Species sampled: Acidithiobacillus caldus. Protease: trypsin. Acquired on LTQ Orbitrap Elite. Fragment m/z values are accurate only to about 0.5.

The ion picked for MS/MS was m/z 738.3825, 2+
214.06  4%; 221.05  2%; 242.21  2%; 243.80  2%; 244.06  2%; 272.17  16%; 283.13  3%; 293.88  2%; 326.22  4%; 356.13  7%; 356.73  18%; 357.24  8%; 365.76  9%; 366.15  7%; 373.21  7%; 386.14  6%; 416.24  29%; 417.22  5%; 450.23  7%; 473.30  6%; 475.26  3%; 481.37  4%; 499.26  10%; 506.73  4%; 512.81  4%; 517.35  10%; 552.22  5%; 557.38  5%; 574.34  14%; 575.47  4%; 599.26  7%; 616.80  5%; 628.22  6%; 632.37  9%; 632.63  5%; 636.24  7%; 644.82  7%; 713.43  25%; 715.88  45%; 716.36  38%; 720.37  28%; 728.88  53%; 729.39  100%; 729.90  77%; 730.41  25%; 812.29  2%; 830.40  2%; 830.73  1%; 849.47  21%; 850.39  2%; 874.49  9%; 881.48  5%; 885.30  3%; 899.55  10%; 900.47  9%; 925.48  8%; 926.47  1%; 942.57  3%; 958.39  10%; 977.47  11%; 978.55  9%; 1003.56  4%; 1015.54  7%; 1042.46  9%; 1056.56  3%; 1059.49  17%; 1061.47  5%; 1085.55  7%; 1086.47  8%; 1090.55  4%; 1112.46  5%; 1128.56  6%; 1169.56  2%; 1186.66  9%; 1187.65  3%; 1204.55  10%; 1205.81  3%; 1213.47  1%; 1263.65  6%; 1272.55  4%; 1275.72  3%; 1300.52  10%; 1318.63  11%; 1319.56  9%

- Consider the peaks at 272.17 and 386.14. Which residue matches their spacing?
  Observed 113.97, residue mass 114.04, matched to asparagine (N).

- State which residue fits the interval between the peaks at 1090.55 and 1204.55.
  The observed gap, 114.00, agrees with the residue mass of asparagine (N), 114.04.

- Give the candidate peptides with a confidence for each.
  {"VITNAQFQTSNPR": "99%"}

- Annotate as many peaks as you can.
  272.17 = y2+, 386.14 = y3+, 416.24 = y7-H2O++, 473.30 = y4+, 481.37 = b5-H2O+, 499.26 = b5+, 574.34 = y5+, 575.47 = y5+ M+1, 632.37 = y11++, 729.39 = parent-H2O++, 849.47 = y7+, 850.39 = y7+ M+1, 874.49 = a8+, 977.47 = y8+, 1003.56 = b9+, 1090.55 = b10+, 1186.66 = b11-H2O+, 1204.55 = b11+, 1263.65 = y11+

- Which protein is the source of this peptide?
  Glutamate synthase [NADPH] small chain (BAE27_14590, A0A1E7YJA1), residues 418 to 430; it is shared, with other genes numbering 1.

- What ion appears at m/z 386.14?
  That's y3+ at m/z 386.14, in other words the last 3 residues (NPR), charge 1+.